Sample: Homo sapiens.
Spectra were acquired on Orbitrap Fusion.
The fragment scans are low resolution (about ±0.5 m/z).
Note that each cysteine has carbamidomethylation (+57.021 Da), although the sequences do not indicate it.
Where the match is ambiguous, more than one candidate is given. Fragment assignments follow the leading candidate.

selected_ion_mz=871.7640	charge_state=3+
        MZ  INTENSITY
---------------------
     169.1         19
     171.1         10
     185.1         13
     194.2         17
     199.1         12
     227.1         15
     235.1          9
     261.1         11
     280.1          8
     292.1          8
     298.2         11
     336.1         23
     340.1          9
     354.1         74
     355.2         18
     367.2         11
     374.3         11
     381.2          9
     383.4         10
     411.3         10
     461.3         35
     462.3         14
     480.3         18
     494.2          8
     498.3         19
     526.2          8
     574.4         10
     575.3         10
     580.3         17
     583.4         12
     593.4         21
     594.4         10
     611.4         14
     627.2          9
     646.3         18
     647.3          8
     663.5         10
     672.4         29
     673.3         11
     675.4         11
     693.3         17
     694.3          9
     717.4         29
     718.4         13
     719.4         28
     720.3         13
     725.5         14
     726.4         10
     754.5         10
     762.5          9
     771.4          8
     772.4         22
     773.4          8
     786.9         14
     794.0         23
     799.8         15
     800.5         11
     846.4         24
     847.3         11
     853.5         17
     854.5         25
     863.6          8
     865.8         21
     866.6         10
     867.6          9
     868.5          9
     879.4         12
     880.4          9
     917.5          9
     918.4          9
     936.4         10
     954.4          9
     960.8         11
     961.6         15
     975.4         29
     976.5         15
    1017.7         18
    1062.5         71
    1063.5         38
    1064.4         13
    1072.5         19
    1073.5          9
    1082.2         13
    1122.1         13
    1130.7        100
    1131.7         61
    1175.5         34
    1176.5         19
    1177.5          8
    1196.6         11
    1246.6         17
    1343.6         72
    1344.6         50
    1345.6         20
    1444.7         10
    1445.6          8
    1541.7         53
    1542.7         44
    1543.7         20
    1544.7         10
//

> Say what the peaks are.
185.1,y(1)
199.1,b(2)-H2O
280.1,y(5)²⁺ or y(2)-H2O
298.2,y(2)
336.1,b(3)-H2O
354.1,b(3)
355.2,b(3) M+1
367.2,y(3)-H2O
580.3,b(5)
646.3,y(6)
647.3,y(6) M+1
672.4,y(13)²⁺
693.3,b(6)
694.3,b(6) M+1
717.4,y(7)
718.4,y(7) M+1
771.4,y(15)²⁺
846.4,y(8)
847.3,y(8) M+1
865.8,prec-H2O³⁺
879.4,b(8)
918.4,b(9)-H2O
936.4,b(9)
975.4,y(9)
976.5,y(9) M+1
1017.7,y(20)²⁺
1062.5,y(10)
1063.5,y(10) M+1
1072.5,b(10)
1073.5,b(10) M+1
1082.2,y(21)²⁺
1130.7,y(22)²⁺
1175.5,y(11)
1176.5,y(11) M+1
1246.6,y(12)
1343.6,y(13)
1344.6,y(13) M+1
1444.7,y(14)
1445.6,y(14) M+1
1541.7,y(15)
1542.7,y(15) M+1

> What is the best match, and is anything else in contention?
TDHPEIGEGK[Label:13C(6)15N(2)]PTPALSEEASSSSIR[Label:13C(6)15N(4)]
ID confidence: 0.99
Also possible: none found

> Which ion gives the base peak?
m/z: 1130.7 | Ion: y(22)²⁺ | Description: the last 22 residues (PEIGEGKPTPALSEEASSSSIR), charge 2+

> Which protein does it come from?
MICOS complex subunit MIC60 (IMMT, Q16891), residues 171 to 195.

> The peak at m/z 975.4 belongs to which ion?
You are looking at y(9) at m/z 975.4, which corresponds to the last 9 residues (EEASSSSIR), charge 1+.

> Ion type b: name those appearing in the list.
b3, b5, b6, b8, b9 and b10.